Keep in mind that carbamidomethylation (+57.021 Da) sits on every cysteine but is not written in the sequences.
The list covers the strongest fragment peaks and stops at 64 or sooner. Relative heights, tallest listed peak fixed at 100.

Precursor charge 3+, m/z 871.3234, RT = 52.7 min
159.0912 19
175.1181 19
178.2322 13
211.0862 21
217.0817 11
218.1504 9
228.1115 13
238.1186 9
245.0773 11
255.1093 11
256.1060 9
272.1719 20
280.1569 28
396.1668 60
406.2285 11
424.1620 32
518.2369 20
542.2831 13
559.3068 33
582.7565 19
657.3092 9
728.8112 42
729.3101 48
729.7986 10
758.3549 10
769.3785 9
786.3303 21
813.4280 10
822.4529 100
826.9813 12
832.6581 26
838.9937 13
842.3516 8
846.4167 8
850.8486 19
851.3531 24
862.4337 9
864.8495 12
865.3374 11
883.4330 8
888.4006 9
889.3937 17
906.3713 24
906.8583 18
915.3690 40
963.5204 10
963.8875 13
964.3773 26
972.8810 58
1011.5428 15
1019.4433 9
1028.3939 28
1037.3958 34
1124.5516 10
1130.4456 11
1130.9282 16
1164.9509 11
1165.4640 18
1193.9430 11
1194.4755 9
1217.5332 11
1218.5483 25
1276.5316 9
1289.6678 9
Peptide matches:
* QGS(ph)WEDEEDYEEEMTDNRNR [0.99]
PTMs: phosphorylation on S3
Calculated mass: 2610.9442 Da
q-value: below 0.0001
Source protein: Voltage-dependent L-type calcium channel subunit beta-1 (Cacnb1, Q8R3Z5)
Protein positions: 545-564
Species: Mus musculus
Observed mass: 2610.948 Da
Fragment ions: {"159.0912": "W immonium", "175.1181": "y1+", "217.0817": "int TD", "245.0773": "int ED", "255.1093": "b3-H3PO4+", "280.1569": "y4++", "518.2369": "y8++", "542.2831": "y4-NH3+", "559.3068": "y4+", "582.7565": "y9++", "657.3092": "y5-NH3+", "728.8112": "y11++", "729.3101": "y11++ 13C", "758.3549": "y6-NH3+", "786.3303": "y12++", "850.8486": "y13++", "851.3531": "y13++ 13C", "888.4006": "y7-H2O+", "889.3937": "y7-NH3+", "906.3713": "y14-H2O++", "906.8583": "y14-NH3++", "915.3690": "y14++", "963.8875": "y15-H2O++", "964.3773": "y15-NH3++", "972.8810": "y15++", "1028.3939": "y16-H2O++", "1037.3958": "y16++", "1130.4456": "y17++", "1164.9509": "y18-H3PO4++", "1276.5316": "y10-NH3+"}

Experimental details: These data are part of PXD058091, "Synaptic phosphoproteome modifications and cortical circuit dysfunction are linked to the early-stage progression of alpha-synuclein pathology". Sample organism: Mus musculus. Conditions of this sample: strain: C57; material: sensorimotor cortex homogenate; treatment: alpha-synuclein preformed fibrils; time: 3 months post-injection; extract: phosphopeptide enrichment (PolyMAC). Protein cleavage by trypsin. Instrument = Orbitrap Fusion Lumos; fragmentation = HCD.